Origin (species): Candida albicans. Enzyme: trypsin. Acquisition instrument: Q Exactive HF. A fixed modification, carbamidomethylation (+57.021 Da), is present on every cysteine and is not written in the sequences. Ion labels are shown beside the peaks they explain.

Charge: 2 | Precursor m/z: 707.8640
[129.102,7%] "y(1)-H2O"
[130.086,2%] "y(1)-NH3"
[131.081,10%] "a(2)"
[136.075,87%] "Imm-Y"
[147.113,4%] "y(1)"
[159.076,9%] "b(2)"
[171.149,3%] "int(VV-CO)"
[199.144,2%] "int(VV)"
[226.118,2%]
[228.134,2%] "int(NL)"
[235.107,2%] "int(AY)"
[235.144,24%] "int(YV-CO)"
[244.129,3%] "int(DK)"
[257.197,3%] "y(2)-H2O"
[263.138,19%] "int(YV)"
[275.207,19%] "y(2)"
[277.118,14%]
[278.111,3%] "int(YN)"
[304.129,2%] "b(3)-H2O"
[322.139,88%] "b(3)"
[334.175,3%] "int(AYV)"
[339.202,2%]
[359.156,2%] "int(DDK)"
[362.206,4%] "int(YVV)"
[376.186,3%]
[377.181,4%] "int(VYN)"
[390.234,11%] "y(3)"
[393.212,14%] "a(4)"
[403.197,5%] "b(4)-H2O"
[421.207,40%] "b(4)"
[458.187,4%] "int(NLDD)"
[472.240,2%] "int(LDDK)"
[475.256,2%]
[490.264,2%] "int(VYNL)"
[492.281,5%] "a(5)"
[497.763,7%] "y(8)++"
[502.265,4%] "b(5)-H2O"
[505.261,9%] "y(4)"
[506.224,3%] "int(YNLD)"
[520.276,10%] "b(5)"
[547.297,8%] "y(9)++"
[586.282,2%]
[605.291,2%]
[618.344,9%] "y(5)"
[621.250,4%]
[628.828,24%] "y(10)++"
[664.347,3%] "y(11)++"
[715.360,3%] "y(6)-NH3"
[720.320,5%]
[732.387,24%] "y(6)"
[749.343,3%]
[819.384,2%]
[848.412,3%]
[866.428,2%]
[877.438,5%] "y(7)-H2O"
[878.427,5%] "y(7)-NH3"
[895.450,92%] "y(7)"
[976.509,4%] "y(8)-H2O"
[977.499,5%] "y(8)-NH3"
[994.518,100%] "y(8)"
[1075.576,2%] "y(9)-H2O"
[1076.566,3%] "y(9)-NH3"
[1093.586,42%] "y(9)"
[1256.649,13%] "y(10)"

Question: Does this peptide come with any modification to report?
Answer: Nope.

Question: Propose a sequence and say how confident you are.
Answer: SAYVVYNLDDKK (high, 99%)